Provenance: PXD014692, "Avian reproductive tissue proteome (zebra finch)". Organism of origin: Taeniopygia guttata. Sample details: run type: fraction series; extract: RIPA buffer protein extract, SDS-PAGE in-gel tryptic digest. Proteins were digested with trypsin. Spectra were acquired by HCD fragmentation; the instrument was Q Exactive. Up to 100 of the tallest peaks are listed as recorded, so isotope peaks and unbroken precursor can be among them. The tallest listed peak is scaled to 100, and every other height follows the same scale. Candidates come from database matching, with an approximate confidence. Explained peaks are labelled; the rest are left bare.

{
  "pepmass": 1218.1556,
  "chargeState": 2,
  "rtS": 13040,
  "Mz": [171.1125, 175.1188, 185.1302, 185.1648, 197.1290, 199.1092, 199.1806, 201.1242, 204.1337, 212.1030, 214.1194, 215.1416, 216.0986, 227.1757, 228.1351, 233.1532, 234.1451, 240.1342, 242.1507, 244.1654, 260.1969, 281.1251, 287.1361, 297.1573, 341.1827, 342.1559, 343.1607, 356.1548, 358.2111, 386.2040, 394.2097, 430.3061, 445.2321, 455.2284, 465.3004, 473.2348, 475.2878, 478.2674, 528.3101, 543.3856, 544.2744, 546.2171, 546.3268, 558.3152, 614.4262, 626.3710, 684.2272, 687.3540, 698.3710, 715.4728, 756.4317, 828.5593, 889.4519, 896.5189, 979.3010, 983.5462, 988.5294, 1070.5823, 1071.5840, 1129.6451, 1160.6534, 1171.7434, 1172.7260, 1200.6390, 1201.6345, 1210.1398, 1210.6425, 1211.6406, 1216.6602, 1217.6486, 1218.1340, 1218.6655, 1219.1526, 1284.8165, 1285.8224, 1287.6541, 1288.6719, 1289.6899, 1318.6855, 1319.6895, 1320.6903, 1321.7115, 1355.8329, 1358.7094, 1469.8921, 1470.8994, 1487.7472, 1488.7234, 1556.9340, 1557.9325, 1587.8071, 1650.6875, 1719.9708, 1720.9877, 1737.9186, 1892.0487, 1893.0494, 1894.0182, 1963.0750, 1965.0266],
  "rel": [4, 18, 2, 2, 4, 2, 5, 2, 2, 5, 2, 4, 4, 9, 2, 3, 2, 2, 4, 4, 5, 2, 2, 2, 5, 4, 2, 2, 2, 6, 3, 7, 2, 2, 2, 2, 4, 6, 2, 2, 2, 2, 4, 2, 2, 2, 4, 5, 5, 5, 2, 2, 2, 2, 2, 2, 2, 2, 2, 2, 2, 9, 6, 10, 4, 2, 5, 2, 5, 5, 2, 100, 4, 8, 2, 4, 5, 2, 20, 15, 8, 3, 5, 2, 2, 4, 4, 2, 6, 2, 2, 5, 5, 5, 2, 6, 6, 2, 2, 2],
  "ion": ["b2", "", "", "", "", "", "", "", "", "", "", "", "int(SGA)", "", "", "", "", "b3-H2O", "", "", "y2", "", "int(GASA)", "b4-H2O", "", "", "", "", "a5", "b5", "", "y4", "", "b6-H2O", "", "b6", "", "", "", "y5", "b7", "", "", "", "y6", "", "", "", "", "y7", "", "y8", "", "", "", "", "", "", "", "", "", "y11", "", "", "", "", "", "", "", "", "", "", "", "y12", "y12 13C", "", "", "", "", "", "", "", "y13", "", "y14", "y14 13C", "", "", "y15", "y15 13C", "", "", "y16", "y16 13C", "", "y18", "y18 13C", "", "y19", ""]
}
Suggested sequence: AVSGASAGDYSNAIETLLTAIAVIK, 99%
Mods: none
Elemental formula: C107H179N27O37
Precursor error: +0.5 ppm
Protein match: Cleavage and polyadenylation specific factor 7 (CPSF7, H0Z7Z8)
Protein positions: 344-368
Precursor neutral mass: 2434.297 Da
Order not fixed by the main ion series: A1-V2, S3-A5, G8-D9, E15-L17, A22-V23, I24-K25